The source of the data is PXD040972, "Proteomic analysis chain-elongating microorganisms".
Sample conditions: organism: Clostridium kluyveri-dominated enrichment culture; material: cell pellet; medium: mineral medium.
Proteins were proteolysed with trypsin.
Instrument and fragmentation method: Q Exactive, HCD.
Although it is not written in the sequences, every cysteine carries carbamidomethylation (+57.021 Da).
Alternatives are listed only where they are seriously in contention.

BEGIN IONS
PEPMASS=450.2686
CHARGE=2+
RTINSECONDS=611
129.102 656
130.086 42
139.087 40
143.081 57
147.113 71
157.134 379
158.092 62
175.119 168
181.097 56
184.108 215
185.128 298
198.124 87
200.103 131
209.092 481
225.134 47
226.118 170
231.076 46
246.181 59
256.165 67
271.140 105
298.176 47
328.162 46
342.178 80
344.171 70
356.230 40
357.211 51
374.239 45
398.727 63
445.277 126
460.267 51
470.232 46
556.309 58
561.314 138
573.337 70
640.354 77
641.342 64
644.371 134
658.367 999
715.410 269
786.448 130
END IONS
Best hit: LAAAQAQVK
Posterior probability: 0.99
Not ruled out: n/a
Modified residues: none; Theoretical neutral mass: 898.5236 Da; Precursor error: -1.1 ppm; Matched intensity: 47%; Bond coverage: 8 of 8; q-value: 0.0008; Observed mass: 898.523 Da
Fragment assignments:
129.10  y1-H2O
130.09  y1-NH3
147.11  y1
157.13  a2
185.13  b2
246.18  y2
256.17  b3
271.14  int(AAQ)
328.16  int(QAQ)
342.18  int(AAAQ)
356.23  y3-H2O
357.21  y3-NH3
374.24  y3
445.28  y4
556.31  y5-NH3
573.34  y5
644.37  y6
715.41  y7
786.45  y8